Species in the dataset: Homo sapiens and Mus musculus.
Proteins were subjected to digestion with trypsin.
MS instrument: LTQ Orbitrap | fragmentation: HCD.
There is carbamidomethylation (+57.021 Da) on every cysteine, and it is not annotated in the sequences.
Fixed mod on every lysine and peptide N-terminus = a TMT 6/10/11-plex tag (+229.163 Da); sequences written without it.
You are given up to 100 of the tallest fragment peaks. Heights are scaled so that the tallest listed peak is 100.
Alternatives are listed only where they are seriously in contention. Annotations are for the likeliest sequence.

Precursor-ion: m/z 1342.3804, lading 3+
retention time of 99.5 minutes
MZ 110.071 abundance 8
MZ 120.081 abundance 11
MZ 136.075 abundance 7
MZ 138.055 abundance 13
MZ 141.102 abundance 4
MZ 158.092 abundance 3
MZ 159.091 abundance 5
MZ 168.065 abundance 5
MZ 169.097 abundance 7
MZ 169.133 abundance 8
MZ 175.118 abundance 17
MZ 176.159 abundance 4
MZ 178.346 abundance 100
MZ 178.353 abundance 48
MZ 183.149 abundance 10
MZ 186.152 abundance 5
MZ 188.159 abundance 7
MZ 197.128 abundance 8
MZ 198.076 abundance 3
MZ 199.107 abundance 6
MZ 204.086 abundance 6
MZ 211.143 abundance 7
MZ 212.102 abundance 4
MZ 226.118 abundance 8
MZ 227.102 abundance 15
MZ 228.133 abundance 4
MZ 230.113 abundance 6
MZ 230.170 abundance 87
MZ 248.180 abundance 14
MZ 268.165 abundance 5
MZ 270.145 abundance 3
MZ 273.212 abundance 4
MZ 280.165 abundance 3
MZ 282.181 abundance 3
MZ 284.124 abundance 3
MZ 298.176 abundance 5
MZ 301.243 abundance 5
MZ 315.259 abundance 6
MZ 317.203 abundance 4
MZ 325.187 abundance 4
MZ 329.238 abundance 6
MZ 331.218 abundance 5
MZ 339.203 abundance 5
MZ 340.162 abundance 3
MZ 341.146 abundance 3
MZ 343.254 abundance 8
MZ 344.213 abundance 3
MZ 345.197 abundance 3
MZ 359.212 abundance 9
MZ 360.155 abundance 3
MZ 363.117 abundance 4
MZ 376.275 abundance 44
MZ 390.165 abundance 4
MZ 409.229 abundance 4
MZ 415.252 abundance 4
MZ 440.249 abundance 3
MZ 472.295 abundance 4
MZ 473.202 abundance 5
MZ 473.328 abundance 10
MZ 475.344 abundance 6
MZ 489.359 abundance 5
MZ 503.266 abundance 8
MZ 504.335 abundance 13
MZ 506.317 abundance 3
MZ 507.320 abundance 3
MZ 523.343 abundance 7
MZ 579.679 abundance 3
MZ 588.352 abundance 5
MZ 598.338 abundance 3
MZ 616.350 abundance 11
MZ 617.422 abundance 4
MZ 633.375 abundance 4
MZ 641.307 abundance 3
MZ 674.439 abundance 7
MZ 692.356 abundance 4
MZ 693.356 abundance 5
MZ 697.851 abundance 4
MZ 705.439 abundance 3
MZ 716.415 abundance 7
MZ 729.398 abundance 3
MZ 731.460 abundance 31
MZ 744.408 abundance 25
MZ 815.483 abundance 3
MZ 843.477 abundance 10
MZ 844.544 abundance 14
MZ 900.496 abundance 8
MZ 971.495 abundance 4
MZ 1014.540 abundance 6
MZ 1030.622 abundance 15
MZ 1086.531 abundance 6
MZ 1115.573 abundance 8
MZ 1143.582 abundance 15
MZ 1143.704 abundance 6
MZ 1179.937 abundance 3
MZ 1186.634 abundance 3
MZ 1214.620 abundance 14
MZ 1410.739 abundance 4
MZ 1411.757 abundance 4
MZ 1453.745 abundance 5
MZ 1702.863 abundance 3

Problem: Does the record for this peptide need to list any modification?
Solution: No, none to report.

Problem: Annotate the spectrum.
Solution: y_1 +K (376.275), y_2 +Q (504.335), y_3 +L (617.422), y_4 +G (674.439), y_5 +G (731.460), y_6 +L (844.544), y_7 +W (1030.622), y_8 +L (1143.704), b_1 +E (359.212), b_3 +GS (503.266), b_4 +L (616.350), b_5 +Q (744.408), b_6 +V (843.477), b_7 +G (900.496), b_8 +N (1014.540), b_9 +E (1143.582), b_10 +A (1214.620), b_12 +PV (1410.739), b_4-H2O (598.338), a_1 (331.218), a_4 (588.352), a_5 (716.415), a_6 (815.483), int. GAT-H2O (212.102), int. LGG (228.133), int. GAT (230.113), int. APV (268.165), int. PVT-H2O (280.165), int. PVT (298.176), int. PLGA (339.203), int. PLGAT (440.249), immonium W (159.091), intact tag (230.170)

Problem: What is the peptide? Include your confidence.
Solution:
1. EGSLQVGNEAPVTGSSPLGATQLDTDGALWLGGLQK (99%)

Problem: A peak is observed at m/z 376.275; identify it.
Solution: The peak at m/z 376.275 belongs to y_1, i.e. the last residue (K), charge 1+.

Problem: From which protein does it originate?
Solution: Agrin (Agrn, A2ASQ1, Mus musculus), residues 1868 to 1903.

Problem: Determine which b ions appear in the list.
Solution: b1, b3, b4, b5, b6, b7, b8, b9, b10 and b12.